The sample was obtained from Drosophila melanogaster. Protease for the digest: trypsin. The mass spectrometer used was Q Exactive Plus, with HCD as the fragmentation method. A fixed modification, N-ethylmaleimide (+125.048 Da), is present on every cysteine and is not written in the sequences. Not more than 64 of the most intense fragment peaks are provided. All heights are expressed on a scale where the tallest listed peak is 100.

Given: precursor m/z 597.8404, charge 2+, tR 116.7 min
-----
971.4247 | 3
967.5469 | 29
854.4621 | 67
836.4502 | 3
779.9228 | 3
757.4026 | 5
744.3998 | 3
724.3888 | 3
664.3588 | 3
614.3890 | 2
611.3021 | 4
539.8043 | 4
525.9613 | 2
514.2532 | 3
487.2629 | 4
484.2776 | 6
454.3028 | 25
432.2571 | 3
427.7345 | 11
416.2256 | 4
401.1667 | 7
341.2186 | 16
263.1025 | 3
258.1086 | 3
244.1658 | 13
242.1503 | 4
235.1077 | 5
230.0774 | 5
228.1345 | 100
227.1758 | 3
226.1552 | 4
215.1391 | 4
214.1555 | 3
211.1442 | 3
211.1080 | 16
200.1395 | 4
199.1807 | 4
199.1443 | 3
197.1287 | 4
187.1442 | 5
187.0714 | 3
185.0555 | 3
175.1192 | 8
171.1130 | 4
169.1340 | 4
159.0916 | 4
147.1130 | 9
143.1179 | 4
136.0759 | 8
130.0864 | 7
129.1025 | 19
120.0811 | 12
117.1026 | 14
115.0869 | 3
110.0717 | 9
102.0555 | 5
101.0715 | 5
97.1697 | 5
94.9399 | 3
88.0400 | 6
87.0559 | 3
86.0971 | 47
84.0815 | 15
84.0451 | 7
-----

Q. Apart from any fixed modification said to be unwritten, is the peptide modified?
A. None.

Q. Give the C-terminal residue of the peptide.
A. Lysine, K.

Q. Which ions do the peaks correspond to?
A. imm. Q-NH3 (84.0451), imm. K-NH3 (84.0815), imm. L/I (86.0971), imm. D (88.0400), imm. Q (101.0715), y(1)-H2O (129.1025), y(1)-NH3 (130.0864), y(1) (147.1130), a(2) (200.1395), b(2)-NH3 (211.1080), int. LP (211.1442), int. QL-CO (214.1555), y(2)-H2O (226.1552), b(2) (228.1345), int. QL (242.1503), y(2) (244.1658), b(3) (341.2186), int. PTSD (401.1667), y(8)++ (427.7345), y(4) (454.3028), y(9)++ (484.2776), int. PTSDPL (611.3021), y(7) (757.4026), y(8)-H2O (836.4502), y(8) (854.4621), y(9) (967.5469)

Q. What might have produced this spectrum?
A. {"VQLPTSDPLPK": "almost certain"}

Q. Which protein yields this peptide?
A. LD21067p (PAPLA1, Q9VLS7), residues 1723 to 1733.